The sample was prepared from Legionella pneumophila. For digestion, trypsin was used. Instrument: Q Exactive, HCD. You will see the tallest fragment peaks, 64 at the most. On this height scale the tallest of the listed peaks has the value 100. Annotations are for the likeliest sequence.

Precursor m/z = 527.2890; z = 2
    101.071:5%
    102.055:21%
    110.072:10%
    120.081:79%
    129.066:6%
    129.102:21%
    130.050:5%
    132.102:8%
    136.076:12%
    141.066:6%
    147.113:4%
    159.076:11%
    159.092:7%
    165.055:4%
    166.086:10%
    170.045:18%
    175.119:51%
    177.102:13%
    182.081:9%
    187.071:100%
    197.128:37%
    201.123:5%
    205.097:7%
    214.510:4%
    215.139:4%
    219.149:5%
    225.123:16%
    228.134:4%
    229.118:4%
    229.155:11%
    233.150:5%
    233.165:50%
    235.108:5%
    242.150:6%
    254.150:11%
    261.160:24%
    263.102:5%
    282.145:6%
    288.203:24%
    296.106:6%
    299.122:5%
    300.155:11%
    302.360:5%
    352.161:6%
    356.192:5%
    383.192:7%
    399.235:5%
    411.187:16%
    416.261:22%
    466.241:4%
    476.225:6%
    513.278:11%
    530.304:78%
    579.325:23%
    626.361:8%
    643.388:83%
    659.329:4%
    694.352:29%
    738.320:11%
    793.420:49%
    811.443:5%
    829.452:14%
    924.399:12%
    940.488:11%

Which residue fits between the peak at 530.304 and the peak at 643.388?
The spacing comes out at 113.084. That corresponds to leucine or isoleucine (L/I), residue mass 113.084.

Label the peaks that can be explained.
175.12,y1
288.20,y2
416.26,y3
530.30,y4
643.39,y5
829.45,y7
225.12,b2
282.15,b3
411.19,b4
399.24,y3-NH3
513.28,y4-NH3
626.36,y5-NH3
811.44,y7-H2O
197.13,a2
254.15,a3
383.19,a4
300.16,internal-IGE
356.19,internal-LNQ
101.07,immonium Q
102.06,immonium E

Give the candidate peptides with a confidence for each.
(pyro)-QIGELNQIR (confidence 0.99)

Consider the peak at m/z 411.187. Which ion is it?
That peak, m/z 411.187, is b4: the first 4 residues (QIGE), charge 1+.

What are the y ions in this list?
y1, y2, y3, y4, y5 and y7.

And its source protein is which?
Coiled-coil-containing protein (NCTC12000_01719, A0A378K4P8), residues 65 to 73 (shared; other genes: 1).